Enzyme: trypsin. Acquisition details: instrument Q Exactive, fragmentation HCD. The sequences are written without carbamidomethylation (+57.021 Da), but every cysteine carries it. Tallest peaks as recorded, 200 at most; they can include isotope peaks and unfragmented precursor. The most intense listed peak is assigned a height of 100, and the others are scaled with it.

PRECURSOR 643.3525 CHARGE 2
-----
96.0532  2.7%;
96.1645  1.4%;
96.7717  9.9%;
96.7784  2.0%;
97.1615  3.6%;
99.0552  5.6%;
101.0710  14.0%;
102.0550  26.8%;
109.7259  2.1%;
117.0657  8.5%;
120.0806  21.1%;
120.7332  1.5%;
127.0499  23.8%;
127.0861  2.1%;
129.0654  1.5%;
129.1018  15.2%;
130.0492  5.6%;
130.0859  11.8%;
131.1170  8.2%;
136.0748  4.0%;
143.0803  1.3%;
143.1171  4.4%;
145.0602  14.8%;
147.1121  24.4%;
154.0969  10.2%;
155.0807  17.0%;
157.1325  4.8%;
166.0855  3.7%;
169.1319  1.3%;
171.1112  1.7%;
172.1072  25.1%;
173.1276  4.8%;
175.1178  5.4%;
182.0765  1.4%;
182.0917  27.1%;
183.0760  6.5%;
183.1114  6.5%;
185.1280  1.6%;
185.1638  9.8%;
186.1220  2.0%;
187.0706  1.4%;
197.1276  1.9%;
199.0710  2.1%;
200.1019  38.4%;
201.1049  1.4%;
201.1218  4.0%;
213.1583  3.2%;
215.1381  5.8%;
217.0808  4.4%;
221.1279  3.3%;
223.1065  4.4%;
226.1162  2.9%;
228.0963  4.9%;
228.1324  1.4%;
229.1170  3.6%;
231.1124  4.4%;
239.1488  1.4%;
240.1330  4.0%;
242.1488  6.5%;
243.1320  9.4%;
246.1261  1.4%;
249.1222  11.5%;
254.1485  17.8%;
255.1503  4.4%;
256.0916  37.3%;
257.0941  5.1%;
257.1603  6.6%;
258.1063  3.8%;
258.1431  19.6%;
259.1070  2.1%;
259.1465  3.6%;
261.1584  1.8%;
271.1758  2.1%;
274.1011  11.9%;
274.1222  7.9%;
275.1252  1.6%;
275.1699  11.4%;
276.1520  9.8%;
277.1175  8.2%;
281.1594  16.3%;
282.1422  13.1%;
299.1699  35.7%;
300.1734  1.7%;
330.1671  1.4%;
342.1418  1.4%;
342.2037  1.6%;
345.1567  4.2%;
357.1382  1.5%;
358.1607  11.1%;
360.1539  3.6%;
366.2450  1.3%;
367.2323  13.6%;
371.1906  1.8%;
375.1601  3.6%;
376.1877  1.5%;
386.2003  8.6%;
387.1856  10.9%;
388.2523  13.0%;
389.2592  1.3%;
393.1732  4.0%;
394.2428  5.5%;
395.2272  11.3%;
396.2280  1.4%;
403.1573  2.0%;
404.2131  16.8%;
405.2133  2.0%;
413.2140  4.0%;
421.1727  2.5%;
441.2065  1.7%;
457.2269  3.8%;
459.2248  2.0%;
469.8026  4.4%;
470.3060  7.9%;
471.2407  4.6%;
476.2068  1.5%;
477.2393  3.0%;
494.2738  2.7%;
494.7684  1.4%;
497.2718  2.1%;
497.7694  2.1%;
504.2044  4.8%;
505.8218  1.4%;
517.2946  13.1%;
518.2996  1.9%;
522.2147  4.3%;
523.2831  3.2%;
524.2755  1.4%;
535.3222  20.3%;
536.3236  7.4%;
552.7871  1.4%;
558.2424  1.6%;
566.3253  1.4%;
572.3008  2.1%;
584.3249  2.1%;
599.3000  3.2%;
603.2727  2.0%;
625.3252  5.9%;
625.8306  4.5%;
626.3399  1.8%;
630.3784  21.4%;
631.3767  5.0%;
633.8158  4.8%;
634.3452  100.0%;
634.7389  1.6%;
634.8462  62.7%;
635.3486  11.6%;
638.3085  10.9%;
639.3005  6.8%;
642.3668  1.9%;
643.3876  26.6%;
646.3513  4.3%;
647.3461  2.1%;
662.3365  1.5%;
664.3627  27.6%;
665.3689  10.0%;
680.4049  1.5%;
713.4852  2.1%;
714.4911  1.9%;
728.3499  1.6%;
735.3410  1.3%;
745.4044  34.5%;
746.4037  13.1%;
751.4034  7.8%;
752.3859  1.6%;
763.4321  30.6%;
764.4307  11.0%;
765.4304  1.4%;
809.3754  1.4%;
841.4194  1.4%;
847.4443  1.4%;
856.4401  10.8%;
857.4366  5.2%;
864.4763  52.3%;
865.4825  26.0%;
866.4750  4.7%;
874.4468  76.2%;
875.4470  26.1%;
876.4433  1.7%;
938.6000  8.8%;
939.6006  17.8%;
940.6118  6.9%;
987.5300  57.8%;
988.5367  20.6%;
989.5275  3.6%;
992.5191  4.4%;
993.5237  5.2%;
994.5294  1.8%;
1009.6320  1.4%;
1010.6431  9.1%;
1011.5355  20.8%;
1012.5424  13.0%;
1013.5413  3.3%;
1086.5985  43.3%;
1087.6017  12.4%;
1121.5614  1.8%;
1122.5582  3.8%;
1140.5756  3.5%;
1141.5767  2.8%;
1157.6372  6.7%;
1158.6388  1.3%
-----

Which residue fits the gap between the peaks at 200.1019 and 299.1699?
The gap is 99.0680, which matches valine (V), residue mass 99.0684.

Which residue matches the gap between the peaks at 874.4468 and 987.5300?
Measured gap 113.0832 versus residue mass 113.0841: a match to leucine or isoleucine (L/I).

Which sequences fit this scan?
QAVIEDLLQEK
Est. probability: 99%

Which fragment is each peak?
a1 = 101.0710 | imm. E = 102.0550 | y1-H2O = 129.1018 | y1-NH3 = 130.0859 | internal-AV-CO = 143.1171 | y1 = 147.1121 | internal-AV = 171.1112 | a2 = 172.1072 | b2-H2O = 182.0917 | b2-NH3 = 183.0760 | internal-VI-CO = 185.1638 | b2 = 200.1019 | b2 iso1 = 201.1049 | internal-DL-CO = 201.1218 | internal-VI = 213.1583 | internal-IE-CO = 215.1381 | internal-DL = 229.1170 | internal-LQ = 242.1488 | internal-IE = 243.1320 | internal-QE = 258.1063 | y2-H2O = 258.1431 | y2-H2O iso1 = 259.1465 | a3 = 271.1758 | y2 = 276.1520 | b3-H2O = 281.1594 | b3-NH3 = 282.1422 | b3 = 299.1699 | b3 iso1 = 300.1734 | internal-IED = 358.1607 | internal-LQE = 371.1906 | y3-H2O = 386.2003 | y3-NH3 = 387.1856 | b4-H2O = 394.2428 | b4-NH3 = 395.2272 | b4-NH3 iso1 = 396.2280 | y3 = 404.2131 | y3 iso1 = 405.2133 | internal-VIED = 457.2269 | internal-IEDL = 471.2407 | y8++ = 494.2738 | y4 = 517.2946 | y4 iso1 = 518.2996 | b5-H2O = 523.2831 | y5 = 630.3784 | y5 iso1 = 631.3767 | parent-H2O++ = 634.3452 | parent-H2O++ iso1 = 634.8462 | parent-H2O++ iso2 = 635.3486 | b6-H2O = 638.3085 | b6-NH3 = 639.3005 | y6 = 745.4044 | y6 iso1 = 746.4037 | b7-NH3 = 752.3859 | y7-H2O = 856.4401 | y7-H2O iso1 = 857.4366 | b8-H2O = 864.4763 | b8-H2O iso1 = 865.4825 | y7 = 874.4468 | y7 iso1 = 875.4470 | y7 iso2 = 876.4433 | y8 = 987.5300 | y8 iso1 = 988.5367 | b9-NH3 = 993.5237 | b9-NH3 iso1 = 994.5294 | y9 = 1086.5985 | y9 iso1 = 1087.6017 | b10-NH3 = 1122.5582 | y10 = 1157.6372 | y10 iso1 = 1158.6388

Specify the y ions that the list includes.
y1, y2, y3, y4, y5, y6, y7, y8, y9 and y10.